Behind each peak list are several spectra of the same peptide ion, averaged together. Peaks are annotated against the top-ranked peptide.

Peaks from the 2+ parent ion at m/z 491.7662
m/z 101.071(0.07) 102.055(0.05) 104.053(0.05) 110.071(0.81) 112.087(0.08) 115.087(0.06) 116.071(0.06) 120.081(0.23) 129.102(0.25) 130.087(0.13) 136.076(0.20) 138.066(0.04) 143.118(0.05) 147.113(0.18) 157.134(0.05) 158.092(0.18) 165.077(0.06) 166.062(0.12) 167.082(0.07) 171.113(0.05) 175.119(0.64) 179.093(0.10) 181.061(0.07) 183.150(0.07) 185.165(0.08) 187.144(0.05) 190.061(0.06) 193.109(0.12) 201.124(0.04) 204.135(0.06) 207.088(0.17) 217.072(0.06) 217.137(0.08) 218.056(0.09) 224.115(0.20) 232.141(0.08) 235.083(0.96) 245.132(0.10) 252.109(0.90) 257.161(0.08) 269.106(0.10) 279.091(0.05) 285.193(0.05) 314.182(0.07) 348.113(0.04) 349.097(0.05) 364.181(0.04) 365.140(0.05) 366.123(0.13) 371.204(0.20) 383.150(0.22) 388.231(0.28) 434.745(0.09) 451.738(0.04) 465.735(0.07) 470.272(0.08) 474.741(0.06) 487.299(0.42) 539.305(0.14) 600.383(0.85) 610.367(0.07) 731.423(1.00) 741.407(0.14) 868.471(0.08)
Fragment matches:
ion	m/z
y1 +R	175.12
y4 +GGV	388.23
y5 +V	487.30
y6 +L	600.38
y7 +M	731.42
y8^2 +H	434.75
b2 +NH	252.11
b3 +M	383.15
y1-NH3	158.09
y2-NH3	257.16
y3-NH3	314.18
y4-NH3	371.20
y5-NH3	470.27
b2-NH3	235.08
b3-H2O	365.14
b3-NH3	366.12
a2	224.12
ML-CO internal	217.14
ML internal	245.13
HM internal	269.11
immonium M	104.05
immonium H	110.07
immonium R-NH3	112.09
Likeliest peptide: NHMLVGGVR (0.99)
Modified residues: none
Backbone bonds with an ion: 6 of 8
Organism: Escherichia coli
Residues whose order the peaks leave open: G6-V8

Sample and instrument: Origin (species): Escherichia coli. Acquired with HCD fragmentation.